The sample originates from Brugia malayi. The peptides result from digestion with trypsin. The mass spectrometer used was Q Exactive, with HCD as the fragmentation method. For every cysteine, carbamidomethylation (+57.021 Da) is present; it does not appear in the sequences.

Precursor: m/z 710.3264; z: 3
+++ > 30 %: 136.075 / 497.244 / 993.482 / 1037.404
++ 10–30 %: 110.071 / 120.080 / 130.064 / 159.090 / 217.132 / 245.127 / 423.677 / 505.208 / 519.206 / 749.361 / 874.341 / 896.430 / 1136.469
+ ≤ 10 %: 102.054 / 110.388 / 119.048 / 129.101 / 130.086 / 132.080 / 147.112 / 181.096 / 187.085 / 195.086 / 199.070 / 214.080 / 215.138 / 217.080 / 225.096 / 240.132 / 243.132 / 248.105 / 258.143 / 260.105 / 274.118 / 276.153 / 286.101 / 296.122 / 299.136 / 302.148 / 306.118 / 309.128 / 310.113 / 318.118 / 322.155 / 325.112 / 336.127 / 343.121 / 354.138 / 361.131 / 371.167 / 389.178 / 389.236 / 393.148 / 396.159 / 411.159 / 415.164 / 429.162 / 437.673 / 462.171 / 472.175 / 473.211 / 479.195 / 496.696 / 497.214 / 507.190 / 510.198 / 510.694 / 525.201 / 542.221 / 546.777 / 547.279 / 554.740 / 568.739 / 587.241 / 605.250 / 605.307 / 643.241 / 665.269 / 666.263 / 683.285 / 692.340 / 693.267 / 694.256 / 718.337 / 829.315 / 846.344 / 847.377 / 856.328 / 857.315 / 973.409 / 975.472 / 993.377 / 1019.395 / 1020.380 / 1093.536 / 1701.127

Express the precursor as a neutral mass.
2127.957 Da; that is (m/z − 1.00728) times 3.

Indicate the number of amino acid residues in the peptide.
The peptide is 18 residues long.

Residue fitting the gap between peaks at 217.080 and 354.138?
The gap is 137.058, which matches histidine (H), residue mass 137.059.

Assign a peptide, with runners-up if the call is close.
{"ESHGNWYYVPFGSSEIEK": "99%"}

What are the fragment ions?
102.054 -> a1, 110.071 -> imm H, 120.080 -> imm F, 129.101 -> y1-H2O, 130.086 -> y1-NH3, 136.075 -> imm Y, 147.112 -> y1, 159.090 -> imm W, 195.086 -> int. HG, 199.070 -> b2-H2O, 215.138 -> int. EI-CO, 217.080 -> b2, 217.132 -> int. PF-CO, 225.096 -> int. SH, 243.132 -> int. EI, 245.127 -> int. PF, 258.143 -> y2-H2O, 276.153 -> y2, 302.148 -> int. PFG, 309.128 -> int. HGN, 336.127 -> b3-H2O, 354.138 -> b3, 361.131 -> int. GSSE, 389.178 -> int. PFGS, 389.236 -> y3, 393.148 -> b4-H2O, 396.159 -> int. SHGN, 411.159 -> b4, 429.162 -> b7-NH3++, 437.673 -> b7++, 497.244 -> y9++, 507.190 -> b5-H2O, 510.198 -> b8-H2O++, 510.694 -> b8-NH3++, 519.206 -> b8++, 525.201 -> b5, 546.777 -> y10++, 568.739 -> b9++, 605.250 -> int. PFGSSE, 605.307 -> y5, 692.340 -> y6, 693.267 -> b6-H2O, 694.256 -> b6-NH3, 749.361 -> y7, 846.344 -> a7, 856.328 -> b7-H2O, 857.315 -> b7-NH3, 874.341 -> b7, 896.430 -> y8, 975.472 -> y9-H2O, 993.482 -> y9, 1019.395 -> b8-H2O, 1020.380 -> b8-NH3, 1037.404 -> b8, 1136.469 -> b9

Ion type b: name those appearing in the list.
b2, b3, b4, b5, b7, b8 and b9.

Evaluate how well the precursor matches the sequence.
We calculate m/z 710.3252, so the error is +1.7 ppm.

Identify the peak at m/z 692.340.
The signal at m/z 692.340 corresponds to y6, namely the last 6 residues (SSEIEK), charge 1+.